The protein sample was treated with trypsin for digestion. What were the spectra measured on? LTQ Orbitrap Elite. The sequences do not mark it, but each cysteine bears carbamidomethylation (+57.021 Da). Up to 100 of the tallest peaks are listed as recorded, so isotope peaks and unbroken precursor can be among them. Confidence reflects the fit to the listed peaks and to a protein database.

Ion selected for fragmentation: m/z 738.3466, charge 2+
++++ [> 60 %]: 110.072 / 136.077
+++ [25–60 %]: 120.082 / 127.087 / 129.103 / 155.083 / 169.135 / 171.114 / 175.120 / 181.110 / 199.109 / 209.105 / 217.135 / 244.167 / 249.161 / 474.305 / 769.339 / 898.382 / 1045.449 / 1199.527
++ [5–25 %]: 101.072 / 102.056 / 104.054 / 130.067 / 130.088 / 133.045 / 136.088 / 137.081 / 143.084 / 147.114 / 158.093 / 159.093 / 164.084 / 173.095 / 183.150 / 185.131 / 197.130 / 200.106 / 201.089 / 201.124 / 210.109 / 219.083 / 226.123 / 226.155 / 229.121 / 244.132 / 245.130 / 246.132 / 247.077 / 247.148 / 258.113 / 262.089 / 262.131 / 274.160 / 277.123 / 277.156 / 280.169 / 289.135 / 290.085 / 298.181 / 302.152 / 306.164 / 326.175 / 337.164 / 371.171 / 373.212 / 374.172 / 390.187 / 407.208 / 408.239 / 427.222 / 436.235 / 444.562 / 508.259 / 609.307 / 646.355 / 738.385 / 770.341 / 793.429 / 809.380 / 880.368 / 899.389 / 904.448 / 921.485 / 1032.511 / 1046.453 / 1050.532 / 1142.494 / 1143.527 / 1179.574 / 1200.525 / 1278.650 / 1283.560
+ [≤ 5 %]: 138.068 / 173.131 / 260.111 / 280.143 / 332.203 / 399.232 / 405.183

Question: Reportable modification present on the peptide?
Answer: No, nothing to report.

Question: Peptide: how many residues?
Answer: The peptide has 12 residues.

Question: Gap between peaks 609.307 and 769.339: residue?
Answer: Delta = 160.032; match: cysteine (C) with carbamidomethylation (residue mass 160.031).

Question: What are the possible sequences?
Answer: LYGPFECTTTMR
Estimated confidence: 99%
Other candidates: none found

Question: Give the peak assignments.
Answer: 136.077 = immonium Y, 175.120 = y1, 249.161 = a2, 898.382 = y7, 769.339 = y6, 1045.449 = y8, 120.082 = immonium F, 1199.527 = y10, 609.307 = y5, 1046.453 = y8 isotope, 1142.494 = y9, 302.152 = int(GPF), 899.389 = y7 isotope, 770.341 = y6 isotope, 880.368 = y7-18, 407.208 = y3, 1200.525 = y10 isotope, 508.259 = y4, 277.156 = b2, 374.172 = int(PFE), 158.093 = y1-17, 289.135 = y2-17, 102.056 = immonium E, 306.164 = y2, 133.045 = immonium C(cam), 1283.560 = b11-18, 104.054 = immonium M, 390.187 = y3-17, 137.081 = immonium Y isotope

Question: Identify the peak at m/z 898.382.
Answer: What appears at m/z 898.382 is y7, namely the last 7 residues (ECTTTMR), charge 1+.